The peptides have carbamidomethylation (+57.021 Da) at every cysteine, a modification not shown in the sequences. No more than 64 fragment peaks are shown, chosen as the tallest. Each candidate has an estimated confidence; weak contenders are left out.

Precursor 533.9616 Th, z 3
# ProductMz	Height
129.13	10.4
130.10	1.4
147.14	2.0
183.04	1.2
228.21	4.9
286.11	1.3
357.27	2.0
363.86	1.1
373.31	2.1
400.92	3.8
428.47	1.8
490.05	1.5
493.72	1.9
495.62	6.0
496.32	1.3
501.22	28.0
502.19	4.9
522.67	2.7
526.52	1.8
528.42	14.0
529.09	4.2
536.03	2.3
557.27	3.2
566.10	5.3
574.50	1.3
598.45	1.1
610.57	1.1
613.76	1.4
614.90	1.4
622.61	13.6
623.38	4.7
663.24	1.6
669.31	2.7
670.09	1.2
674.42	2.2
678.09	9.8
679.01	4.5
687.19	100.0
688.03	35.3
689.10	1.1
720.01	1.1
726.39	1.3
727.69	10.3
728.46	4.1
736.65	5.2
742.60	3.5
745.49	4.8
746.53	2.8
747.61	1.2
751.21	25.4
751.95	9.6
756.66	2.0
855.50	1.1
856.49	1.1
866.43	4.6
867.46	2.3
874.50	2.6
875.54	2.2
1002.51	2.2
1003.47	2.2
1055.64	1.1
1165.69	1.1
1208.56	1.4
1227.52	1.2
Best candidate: VKELQQEAERLEK - 99%
Modifications: none
Calculated monoisotopic mass: 1598.8628 Da
Error: +0.1 ppm
Intensity explained: 59%
Backbone bonds with an ion: 9 of 12
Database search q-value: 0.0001
Source protein: Centriole and centriolar satellite protein OFD1 (OFD1, O75665)
Residues whose order the peaks leave open: E9-E12
Marked peaks:
687.19	y(11)(2+)
501.22	y(12)(3+)
751.21	y(12)(2+)
622.61	y(10)(2+)
129.13	y(1)-18
727.69	b(12)(2+)
678.09	y(11)-18(2+)
566.10	y(9)(2+)
228.21	b(2)
745.49	y(6)
746.53	y(6) isotope
874.50	y(7)
674.42	y(5)
1002.51	y(8)
373.31	y(6)(2+)
147.14	y(1)
855.50	b(7)

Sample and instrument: Organism of origin: Homo sapiens. Recorded for this sample: strain: HEK293 Flp-In T-REx; material: centrosome-nucleus complexes; extract: streptavidin pull-down (BioID). Protein cleavage by trypsin. Fragment spectra were generated by CID and measured on Orbitrap Fusion. Expect fragment mass errors of up to 0.5 m/z.